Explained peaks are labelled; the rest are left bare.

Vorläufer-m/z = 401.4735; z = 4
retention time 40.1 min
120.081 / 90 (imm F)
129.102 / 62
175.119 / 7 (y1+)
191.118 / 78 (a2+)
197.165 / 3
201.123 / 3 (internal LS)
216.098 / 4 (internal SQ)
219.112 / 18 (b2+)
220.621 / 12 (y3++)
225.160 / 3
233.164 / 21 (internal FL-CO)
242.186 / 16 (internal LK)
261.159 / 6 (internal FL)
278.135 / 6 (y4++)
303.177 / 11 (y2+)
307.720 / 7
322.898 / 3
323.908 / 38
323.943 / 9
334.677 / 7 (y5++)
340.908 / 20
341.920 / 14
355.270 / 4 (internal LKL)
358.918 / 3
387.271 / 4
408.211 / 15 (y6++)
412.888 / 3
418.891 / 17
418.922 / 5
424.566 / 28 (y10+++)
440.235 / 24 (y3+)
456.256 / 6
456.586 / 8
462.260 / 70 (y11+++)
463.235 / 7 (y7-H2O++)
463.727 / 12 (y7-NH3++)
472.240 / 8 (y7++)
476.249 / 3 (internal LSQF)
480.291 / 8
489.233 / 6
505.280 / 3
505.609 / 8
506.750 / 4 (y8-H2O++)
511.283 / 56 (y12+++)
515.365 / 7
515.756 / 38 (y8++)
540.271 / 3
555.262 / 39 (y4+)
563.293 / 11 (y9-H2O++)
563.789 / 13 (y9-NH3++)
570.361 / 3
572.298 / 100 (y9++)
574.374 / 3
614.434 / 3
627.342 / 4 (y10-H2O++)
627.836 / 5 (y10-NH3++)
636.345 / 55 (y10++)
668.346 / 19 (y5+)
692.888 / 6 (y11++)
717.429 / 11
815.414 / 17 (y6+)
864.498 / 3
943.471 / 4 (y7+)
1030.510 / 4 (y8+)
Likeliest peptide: AFLKLSQFIDHQR
Est. probability: 99%
Chemical formula: C74H115N21O19 | Backbone bonds with an ion: 12 of 12 | Measured neutral mass: 1601.865 Da

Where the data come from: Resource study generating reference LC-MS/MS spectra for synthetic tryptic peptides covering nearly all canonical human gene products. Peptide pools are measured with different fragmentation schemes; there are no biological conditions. The sample: run type: standard. MS/MS fragmentation: HCD. Source: synthetic peptides.